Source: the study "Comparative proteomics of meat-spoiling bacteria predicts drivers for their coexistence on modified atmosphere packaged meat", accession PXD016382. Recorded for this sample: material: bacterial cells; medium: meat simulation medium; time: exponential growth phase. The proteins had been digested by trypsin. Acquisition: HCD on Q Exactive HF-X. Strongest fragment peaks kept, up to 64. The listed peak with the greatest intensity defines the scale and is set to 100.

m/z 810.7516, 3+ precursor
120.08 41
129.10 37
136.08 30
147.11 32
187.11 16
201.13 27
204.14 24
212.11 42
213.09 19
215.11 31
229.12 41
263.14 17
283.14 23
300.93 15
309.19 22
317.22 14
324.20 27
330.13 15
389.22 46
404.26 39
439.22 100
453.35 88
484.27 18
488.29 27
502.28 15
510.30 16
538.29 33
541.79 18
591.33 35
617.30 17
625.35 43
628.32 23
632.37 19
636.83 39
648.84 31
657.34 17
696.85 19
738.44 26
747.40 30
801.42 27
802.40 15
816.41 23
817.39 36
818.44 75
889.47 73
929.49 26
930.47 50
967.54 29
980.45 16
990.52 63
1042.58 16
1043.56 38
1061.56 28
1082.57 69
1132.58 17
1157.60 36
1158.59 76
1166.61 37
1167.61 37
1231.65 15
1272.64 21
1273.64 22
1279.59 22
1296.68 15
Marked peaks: b10+ at 1158.59; y8+ at 818.44; y9+ at 889.47; y10+ at 990.52; b8+ at 930.47; y4+ at 404.26; y13++ at 636.83; b9+ at 1043.56; y1-H2O+ at 129.10; b7+ at 817.39; y12-H2O+ at 1157.60; y1+ at 147.11; y7+ at 747.40; y11+ at 1061.56; y2+ at 204.14; b11++ at 628.32; int PNA at 283.14; y6+ at 632.37; b5+ at 617.30; y2-NH3+ at 187.11; b4+ at 502.28; y3+ at 317.22
Potential peptides:
- KMIEN[Deamidated]AEIIDPNATAADEVSLGK (confidence 98%)
Mods: deamidation on N5; Formula: C103H172N26O39S; Calculated mass: 2429.1996 Da; Precursor error: +13.7 ppm; Intensity explained: 39%; Backbone bonds with an ion: 17 of 22; Residues the ladder does not order: K1-E4, A6-E7, E18-V19